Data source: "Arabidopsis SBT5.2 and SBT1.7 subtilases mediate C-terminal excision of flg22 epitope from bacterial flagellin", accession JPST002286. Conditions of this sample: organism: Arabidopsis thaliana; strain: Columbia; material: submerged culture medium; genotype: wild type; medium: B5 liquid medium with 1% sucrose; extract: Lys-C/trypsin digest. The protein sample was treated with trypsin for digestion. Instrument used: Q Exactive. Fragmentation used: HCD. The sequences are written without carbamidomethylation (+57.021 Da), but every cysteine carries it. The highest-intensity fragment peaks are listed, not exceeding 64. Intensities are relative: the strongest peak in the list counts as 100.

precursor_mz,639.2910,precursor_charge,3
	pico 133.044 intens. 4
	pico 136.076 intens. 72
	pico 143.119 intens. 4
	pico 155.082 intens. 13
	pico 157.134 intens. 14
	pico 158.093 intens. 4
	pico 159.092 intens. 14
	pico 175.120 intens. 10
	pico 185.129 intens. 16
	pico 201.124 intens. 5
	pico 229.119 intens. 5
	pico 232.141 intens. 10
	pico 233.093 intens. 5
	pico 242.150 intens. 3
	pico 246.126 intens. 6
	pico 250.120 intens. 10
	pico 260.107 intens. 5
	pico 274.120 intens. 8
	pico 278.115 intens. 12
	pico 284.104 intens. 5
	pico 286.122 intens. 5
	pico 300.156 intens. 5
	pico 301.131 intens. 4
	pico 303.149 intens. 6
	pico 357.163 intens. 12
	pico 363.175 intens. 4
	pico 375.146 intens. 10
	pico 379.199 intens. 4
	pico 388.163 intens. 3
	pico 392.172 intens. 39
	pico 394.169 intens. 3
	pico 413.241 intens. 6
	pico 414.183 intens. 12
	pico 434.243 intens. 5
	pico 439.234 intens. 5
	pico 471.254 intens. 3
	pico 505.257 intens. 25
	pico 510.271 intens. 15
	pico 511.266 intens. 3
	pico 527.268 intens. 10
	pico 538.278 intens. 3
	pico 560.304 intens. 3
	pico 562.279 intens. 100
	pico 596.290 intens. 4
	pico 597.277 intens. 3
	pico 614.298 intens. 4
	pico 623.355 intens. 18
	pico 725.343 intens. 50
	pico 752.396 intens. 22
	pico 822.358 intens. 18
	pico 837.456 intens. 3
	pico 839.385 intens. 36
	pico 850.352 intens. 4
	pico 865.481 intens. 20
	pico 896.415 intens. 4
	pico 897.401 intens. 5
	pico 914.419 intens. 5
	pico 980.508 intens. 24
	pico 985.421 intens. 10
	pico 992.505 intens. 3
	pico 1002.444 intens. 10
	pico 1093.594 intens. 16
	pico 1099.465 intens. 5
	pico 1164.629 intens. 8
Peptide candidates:
- GPMQLSWNYNYGLCGR - confident
PTMs: only the fixed ones
Mass error: +0.3 ppm
Explained intensity: 71%
Bond coverage: 13 of 15
Observed mass: 1914.851 Da
Order not shown by the fragments: G1-P2, W7-N8
Peak annotations:
m/z 133.044: Imm-C(cam)
m/z 136.076: Imm-Y
m/z 155.082: b2
m/z 158.093: y1-17
m/z 159.092: Imm-W
m/z 175.120: y1
m/z 201.124: LS internal
m/z 232.141: y2
m/z 242.150: QL internal
m/z 246.126: SW-28 internal
m/z 250.120: NY-28 internal
m/z 260.107: MQ internal
m/z 274.120: SW internal
m/z 278.115: NY internal
m/z 286.122: b3
m/z 301.131: WN internal
m/z 357.163: PMQ internal
m/z 363.175: y6^2+
m/z 375.146: y3-17
m/z 388.163: SWN internal
m/z 392.172: y3
m/z 414.183: b4
m/z 505.257: y4
m/z 527.268: b5
m/z 562.279: y5
m/z 596.290: b6-18
m/z 597.277: b6-17
m/z 614.298: b6
m/z 725.343: y6
m/z 822.358: y7-17
m/z 839.385: y7
m/z 896.415: b8-18
m/z 897.401: b8-17
m/z 914.419: b8
m/z 985.421: y8-17
m/z 1002.444: y8
m/z 1099.465: y9-17
Another precursor seems to contribute: LALDLEIATYR/2 at m/z 639.36, with b2 185.129, b4 413.241, y3 439.234, y4 510.271, y5 623.355, y6 752.396, y7 865.481, y8 980.508, y9 1093.594, y10 1164.629